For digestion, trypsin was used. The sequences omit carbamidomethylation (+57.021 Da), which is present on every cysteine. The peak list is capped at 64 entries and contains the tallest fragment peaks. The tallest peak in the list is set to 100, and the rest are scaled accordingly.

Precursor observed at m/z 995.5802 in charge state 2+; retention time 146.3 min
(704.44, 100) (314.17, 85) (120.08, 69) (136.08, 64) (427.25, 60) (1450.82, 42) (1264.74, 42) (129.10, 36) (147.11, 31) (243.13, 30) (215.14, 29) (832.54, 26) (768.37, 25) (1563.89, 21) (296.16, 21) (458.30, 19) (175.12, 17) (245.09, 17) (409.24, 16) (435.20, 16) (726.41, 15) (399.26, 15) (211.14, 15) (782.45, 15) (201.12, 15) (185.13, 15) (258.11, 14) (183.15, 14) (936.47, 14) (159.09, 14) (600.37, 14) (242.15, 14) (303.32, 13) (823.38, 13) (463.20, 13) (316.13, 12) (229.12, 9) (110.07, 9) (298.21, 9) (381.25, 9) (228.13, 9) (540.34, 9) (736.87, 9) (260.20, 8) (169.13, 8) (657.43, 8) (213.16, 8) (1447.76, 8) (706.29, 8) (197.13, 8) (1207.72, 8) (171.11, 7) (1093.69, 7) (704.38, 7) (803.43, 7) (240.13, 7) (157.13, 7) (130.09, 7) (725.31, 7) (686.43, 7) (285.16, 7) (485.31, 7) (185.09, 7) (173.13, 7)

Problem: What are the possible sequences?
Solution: {"EIAIIWGDFIKPPHLIK": 0.99}

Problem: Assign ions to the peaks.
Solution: 147.11 y1 | 260.20 y2 | 704.44 y6 | 832.54 y7 | 1207.72 y10 | 1264.74 y11 | 1450.82 y12 | 1563.89 y13 | 782.45 y13++ | 243.13 b2 | 314.17 b3 | 427.25 b4 | 540.34 b5 | 726.41 b6 | 129.10 y1-H2O | 130.09 y1-NH3 | 296.16 b3-H2O | 409.24 b4-H2O | 215.14 a2 | 399.26 a4 | 157.13 internal IA-CO | 185.13 internal IA | 298.21 internal IAI | 110.07 imm H | 120.08 imm F | 159.09 imm W

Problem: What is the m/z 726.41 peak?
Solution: The identity of the m/z 726.41 peak is b6: the first 6 residues (EIAIIW), charge 1+.

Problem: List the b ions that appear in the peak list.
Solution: b2, b3, b4, b5 and b6.

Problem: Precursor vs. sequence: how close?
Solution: Calculated m/z: 995.5799; error: +0.3 ppm.

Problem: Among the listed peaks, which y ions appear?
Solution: y1, y2, y6, y7, y10, y11, y12 and y13.